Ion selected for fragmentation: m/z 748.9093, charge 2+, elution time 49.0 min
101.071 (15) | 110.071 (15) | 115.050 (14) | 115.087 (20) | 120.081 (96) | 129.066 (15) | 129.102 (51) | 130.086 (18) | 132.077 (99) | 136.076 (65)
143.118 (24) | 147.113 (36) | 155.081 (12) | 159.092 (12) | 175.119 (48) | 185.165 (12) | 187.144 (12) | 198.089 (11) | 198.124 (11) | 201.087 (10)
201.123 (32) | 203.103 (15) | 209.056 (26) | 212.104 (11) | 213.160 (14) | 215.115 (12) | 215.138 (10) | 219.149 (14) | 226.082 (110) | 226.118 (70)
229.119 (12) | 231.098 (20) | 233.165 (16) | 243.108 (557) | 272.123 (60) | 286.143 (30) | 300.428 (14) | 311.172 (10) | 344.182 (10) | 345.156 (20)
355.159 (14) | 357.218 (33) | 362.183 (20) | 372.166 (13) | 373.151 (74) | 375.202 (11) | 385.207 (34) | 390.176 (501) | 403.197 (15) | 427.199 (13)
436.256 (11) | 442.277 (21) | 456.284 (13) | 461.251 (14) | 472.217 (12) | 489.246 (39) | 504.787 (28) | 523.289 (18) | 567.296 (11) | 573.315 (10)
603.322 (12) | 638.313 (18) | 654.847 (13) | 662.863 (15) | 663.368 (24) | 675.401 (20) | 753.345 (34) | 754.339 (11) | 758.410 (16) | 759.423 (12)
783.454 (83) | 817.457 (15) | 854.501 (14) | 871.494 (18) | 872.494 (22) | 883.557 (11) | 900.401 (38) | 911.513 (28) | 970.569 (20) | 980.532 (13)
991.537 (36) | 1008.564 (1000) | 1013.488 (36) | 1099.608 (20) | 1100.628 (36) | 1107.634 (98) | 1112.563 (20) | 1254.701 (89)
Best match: NQFVPGAPLMGPLR (secure, 99%)
Mods: none
Molecular formula: C68H109N19O17S
Calculated mass: 1495.7970 Da
Precursor error: +4.7 ppm
Explained intensity: 70%
Cleavages seen: 9 of 13
Source protein: UDP-glucuronosyltransferase (Ugt1a6b, K9J7B2)
Protein's organism: Mus musculus
Explained peaks: y10 (1008.564), b2 (243.108), b3 (390.176), b2-NH3 (226.082), y11 (1107.634), immonium F (120.081), y12 (1254.701), y7 (783.454), b3-NH3 (373.151), PGA internal (226.118), y1 (175.119), b4 (489.246), y10-NH3 (991.537), y10++ (504.787), y9 (911.513), y4 (442.277), b11 (1112.563), a3 (362.183), GA internal (129.066), immonium Q (101.071), a4 (461.251), b3-H2O (372.166), a2 (215.115), PG internal (155.081), b4-NH3 (472.217), PGAPL internal (436.256), PGAPLM internal (567.296), QFV internal (375.202), y5 (573.315)

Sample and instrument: Taxon: Mus musculus. Sample details: material: primary hepatocytes; genotype: overexpression of human CHCHD2 (adenovirus); extract: co-immunoprecipitation eluate. Proteolytic enzyme: trypsin. Recorded on Q Exactive HF.